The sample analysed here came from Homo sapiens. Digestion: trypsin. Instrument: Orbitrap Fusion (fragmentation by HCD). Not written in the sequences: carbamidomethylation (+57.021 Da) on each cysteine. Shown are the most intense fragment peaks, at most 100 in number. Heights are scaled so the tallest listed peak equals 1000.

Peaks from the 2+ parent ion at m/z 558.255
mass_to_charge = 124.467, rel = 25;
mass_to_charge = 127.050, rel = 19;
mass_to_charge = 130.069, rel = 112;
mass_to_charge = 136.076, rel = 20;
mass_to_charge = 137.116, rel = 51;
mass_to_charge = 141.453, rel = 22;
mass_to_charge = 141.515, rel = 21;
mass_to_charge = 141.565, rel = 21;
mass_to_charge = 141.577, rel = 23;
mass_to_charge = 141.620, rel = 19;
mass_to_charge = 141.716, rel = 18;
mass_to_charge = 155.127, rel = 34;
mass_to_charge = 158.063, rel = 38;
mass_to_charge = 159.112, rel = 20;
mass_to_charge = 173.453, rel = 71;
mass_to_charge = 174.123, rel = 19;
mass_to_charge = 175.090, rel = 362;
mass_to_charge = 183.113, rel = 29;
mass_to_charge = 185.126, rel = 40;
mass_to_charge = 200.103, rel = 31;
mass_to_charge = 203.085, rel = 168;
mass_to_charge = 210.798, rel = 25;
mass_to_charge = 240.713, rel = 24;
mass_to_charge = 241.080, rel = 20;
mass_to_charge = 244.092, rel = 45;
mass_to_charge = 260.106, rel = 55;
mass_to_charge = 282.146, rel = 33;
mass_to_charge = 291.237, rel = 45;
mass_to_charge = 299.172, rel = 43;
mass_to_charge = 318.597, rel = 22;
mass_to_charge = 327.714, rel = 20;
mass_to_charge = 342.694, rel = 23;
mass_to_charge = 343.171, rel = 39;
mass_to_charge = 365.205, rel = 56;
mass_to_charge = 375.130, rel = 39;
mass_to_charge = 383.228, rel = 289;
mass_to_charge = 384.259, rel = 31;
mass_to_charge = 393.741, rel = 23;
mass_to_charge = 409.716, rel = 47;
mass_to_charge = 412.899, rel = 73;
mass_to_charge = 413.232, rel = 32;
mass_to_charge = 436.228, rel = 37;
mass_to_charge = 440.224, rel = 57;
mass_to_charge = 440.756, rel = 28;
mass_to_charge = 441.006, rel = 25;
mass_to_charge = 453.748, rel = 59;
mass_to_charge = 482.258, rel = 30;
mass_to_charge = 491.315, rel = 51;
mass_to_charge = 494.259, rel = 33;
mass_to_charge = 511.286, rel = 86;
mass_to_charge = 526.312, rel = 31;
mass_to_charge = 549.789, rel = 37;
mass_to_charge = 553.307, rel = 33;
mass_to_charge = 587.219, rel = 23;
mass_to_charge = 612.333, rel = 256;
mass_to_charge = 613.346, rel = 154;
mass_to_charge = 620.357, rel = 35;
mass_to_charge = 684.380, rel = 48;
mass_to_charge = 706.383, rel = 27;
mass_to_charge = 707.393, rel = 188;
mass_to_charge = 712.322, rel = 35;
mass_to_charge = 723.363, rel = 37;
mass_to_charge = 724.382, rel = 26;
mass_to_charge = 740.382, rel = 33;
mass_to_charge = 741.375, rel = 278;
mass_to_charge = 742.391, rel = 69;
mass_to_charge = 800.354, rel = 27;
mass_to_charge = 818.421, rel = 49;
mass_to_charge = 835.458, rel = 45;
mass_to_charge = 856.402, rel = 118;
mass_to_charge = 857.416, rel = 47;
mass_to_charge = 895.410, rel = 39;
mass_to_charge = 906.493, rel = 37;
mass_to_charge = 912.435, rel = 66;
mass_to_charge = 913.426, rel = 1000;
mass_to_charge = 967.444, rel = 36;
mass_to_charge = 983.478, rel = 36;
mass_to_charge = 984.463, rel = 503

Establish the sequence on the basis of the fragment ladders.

From precursor m/z 558.255 and charge 2+, the neutral mass comes to 1114.495 Da.

Stepping through the y ions from the C-terminus, beginning from water plus a proton (19.018):
y1 185.126: +166.108 = R(+10.01)
y3 383.228: +198.102 = a mass that would fit P + T
y4 511.286: +128.058 = Q
y5 612.333: +101.047 = T
y6 741.375: +129.042 = E
y7 856.402: +115.027 = D
y8 913.426: +57.024 = G
y9 984.463: +71.037 = A
Delta (MH+ - last y): 131.04 = M

The b ladder begins at 1.007 (a proton) and is read from the N-terminus:
b2 203.085: +202.078 = a mass that would fit A + M, or D + S, or T + T
b3 260.106: +57.021 = G
b4 375.130: +115.024 = D

These steps get as far as MAGDETQ[198.102]R[+10.0083], leaving the gaps open.

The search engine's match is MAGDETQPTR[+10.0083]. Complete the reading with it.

198.102 Da is PT, whose residues add up to 198.100.
The whole peptide comes to 1114.495 Da, against 1114.495 measured.

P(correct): 0.99
Fragment assignments: 175.090 a2+, 185.126 y1+, 203.085 b2+, 244.092 internal AGD, 260.106 b3+, 375.130 b4+, 383.228 y3+, 494.259 y4-NH3+, 511.286 y4+, 612.333 y5+, 723.363 y6-H2O+, 741.375 y6+, 856.402 y7+, 895.410 y8-H2O+, 913.426 y8+, 984.463 y9+